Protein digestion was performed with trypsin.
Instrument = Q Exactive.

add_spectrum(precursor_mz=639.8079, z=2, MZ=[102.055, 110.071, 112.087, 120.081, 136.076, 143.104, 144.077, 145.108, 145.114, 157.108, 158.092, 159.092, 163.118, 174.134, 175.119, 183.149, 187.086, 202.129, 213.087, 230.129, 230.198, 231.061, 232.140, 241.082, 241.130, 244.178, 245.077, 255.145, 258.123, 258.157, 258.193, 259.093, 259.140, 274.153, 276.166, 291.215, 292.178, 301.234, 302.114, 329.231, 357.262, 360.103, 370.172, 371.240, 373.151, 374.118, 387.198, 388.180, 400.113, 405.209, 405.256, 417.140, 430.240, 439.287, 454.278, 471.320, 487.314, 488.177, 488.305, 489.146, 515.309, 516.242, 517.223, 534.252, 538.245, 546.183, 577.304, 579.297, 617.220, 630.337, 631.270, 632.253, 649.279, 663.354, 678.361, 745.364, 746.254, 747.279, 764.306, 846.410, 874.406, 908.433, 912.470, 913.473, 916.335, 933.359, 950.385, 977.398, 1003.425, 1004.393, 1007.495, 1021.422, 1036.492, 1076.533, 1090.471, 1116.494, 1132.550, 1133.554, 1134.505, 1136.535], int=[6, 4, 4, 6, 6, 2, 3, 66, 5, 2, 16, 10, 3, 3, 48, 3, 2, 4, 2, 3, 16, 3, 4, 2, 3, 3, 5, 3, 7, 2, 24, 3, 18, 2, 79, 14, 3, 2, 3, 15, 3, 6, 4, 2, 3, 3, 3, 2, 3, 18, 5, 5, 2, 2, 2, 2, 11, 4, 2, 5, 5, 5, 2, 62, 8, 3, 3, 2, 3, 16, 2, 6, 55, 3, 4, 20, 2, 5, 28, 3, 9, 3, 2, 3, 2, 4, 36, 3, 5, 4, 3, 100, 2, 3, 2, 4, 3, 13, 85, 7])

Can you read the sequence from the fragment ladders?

The precursor at m/z 639.8079 with charge 2+ has a neutral mass of 1277.601 Da.

y series, reading in from the C-terminus, initial value water plus a proton (19.018):
y1 175.119: +156.101 = R
y2 276.166: +101.047 = T
y3 405.209: +129.043 = E
y4 534.252: +129.043 = E
y5 649.279: +115.027 = D
y6 764.306: +115.027 = D
y7 950.385: +186.079 = W
y8 1021.422: +71.037 = A
Step from the final y ion to the whole peptide (MH+): 257.19 = L/I with the terminal +144.10

Take a proton (1.007) as the start and read the b series from the N-terminus:
b1 258.193: +257.186 = L/I with the terminal +144.10
b2 329.231: +71.038 = A
b3 515.309: +186.078 = W
b4 630.337: +115.028 = D
b5 745.364: +115.027 = D
b6 874.406: +129.042 = E
Final b -> MH+ less water: 386.19 = an unassigned stretch

Peptide match [iTRAQ4plex]-IAWDDEETR; calc. mass 1277.601 Da. The steps do not tell L from I, so the letters chosen there are not shown by the ladders.

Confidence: secure, 99%
Interpreted peaks: 1021.42 (y8); 276.17 (y2); 145.11 (cleaved tag); 534.25 (y4); 649.28 (y5); 175.12 (y1); 950.39 (y7); 764.31 (y6); 258.19 (b1); 745.36 (b5); 259.14 (y2-NH3); 405.21 (y3); 230.20 (a1); 630.34 (b4); 158.09 (y1-NH3); 329.23 (b2); 487.31 (a3); 159.09 (imm. W); 874.41 (b6); 258.12 (internal-AW); 360.10 (internal-DDE); 632.25 (y5-NH3); 102.06 (imm. E); 245.08 (internal-DE); 515.31 (b3); 747.28 (y6-NH3); 516.24 (y4-H2O); 417.14 (internal-WDD); 489.15 (internal-DDEE); 933.36 (y7-NH3); 112.09 (imm. R-NH3); 488.18 (internal-AWDD); 1004.39 (y8-NH3); 373.15 (internal-AWD); 259.09 (internal-EE); 374.12 (internal-DEE); 302.11 (internal-WD); 231.06 (internal-DD); 546.18 (internal-WDDE); 387.20 (y3-H2O); 230.13 (internal-AW-CO); 846.41 (a6); 301.23 (a2); 631.27 (y5-H2O); 517.22 (y4-NH3); 157.11 (y1-H2O); 388.18 (y3-NH3); 241.08 (internal-EE-H2O); 258.16 (y2-H2O)